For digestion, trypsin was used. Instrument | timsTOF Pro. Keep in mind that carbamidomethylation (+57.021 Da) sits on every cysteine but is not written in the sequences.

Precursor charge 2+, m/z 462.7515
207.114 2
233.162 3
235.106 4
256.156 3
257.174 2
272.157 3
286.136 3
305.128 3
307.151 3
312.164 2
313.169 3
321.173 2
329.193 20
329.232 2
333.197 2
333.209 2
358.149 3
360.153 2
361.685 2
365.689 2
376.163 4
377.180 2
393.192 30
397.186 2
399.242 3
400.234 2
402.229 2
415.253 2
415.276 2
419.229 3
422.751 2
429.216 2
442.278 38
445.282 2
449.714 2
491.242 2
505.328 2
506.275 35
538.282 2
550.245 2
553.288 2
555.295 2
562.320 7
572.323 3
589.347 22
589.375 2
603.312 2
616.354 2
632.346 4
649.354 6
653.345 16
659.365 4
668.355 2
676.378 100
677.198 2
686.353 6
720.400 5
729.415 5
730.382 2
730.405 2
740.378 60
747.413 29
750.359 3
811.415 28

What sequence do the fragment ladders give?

Precursor m/z 462.7515, charge 2+, neutral mass 923.488 Da.

Start at 19.018 (water plus a proton) and follow the y series from the C-terminus:
y ion 393.192: +374.174 = a gap, left open
y ion 506.275: +113.083 = L/I
y ion 653.345: +147.070 = F
y ion 740.378: +87.033 = S
y ion 811.415: +71.037 = A
Subtract the last y ion from the whole peptide (MH+): 113.08 = L/I

We read the b series from the N-terminus, starting from a proton (1.007):
b ion 272.157: +271.150 = a gap, left open
b ion 419.229: +147.072 = F

Result: LASFL{374.174}, incomplete where a mass is shown. I and L are not distinguished.

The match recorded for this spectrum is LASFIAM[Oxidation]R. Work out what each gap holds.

The gap of 374.174 is AM[Oxidation]R, calculated 374.174.
The peptide's calculated mass is 923.490 Da.

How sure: very strong
Annotated peaks:
| m/z | ion |
|---|---|
| 272.157 | b3 |
| 305.128 | y2-NH3 |
| 329.193 | y3-CH4SO |
| 361.685 | y6-H2O^2 |
| 376.163 | y3-NH3 |
| 393.192 | y3 |
| 419.229 | b4 |
| 442.278 | y4-CH4SO |
| 506.275 | y4 |
| 589.347 | y5-CH4SO |
| 653.345 | y5 |
| 676.378 | y6-CH4SO |
| 740.378 | y6 |
| 747.413 | y7-CH4SO |
| 811.415 | y7 |